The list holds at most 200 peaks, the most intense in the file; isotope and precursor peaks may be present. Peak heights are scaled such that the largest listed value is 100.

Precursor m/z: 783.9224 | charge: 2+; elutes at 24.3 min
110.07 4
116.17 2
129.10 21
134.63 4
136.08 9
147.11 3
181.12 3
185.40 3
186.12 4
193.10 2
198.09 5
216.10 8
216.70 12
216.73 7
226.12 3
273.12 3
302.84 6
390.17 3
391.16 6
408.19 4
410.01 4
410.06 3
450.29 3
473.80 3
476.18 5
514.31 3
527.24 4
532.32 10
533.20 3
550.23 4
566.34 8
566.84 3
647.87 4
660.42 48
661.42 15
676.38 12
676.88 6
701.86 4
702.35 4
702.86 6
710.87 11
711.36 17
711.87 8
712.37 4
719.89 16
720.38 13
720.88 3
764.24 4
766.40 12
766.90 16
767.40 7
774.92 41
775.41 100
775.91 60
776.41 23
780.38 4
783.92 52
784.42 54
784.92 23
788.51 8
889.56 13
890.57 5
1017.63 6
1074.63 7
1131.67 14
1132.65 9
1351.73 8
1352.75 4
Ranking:
  QSGYGGQTKPIFRK [0.99]
Formula: C70H111N21O20
Matched intensity: 77%
Measured neutral mass: 1565.830 Da
Explained peaks: 129.10 [y1-H2O], 136.08 [immonium Y], 147.11 [y1], 198.09 [b2-H2O], 216.10 [b2], 273.12 [b3], 450.29 [y3], 476.18 [b5-NH3], 533.20 [b6-NH3], 550.23 [b6], 566.34 [y10++], 566.84 [y10++ isotope], 647.87 [y11++], 660.42 [y5], 661.42 [y5 isotope], 676.38 [y12++], 676.88 [y12++ isotope], 701.86 [b13-H2O++], 702.35 [b13-NH3++], 710.87 [b13++], 719.89 [y13++], 720.38 [y13++ isotope], 774.92 [prec-H2O++], 775.41 [prec-NH3++], 775.91 [prec-NH3++ isotope], 776.41 [prec-NH3++ 2nd isotope], 783.92 [prec++], 784.42 [prec++ isotope], 784.92 [prec++ 2nd isotope], 788.51 [y6], 889.56 [y7], 1017.63 [y8], 1074.63 [y9], 1131.67 [y10], 1351.73 [y12]

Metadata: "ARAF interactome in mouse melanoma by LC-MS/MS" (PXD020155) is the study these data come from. The biological material was derived from Mus musculus. Sample conditions: strain: NRAS-mutated mouse melanoma cells; material: cultured melanoma cells; medium: HAM F-12 with 10% fetal bovine serum; extract: anti-ARAF immunoprecipitation, on-bead tryptic digest. Enzyme used for proteolysis: trypsin. Instrument and fragmentation method: Q Exactive HF-X, HCD.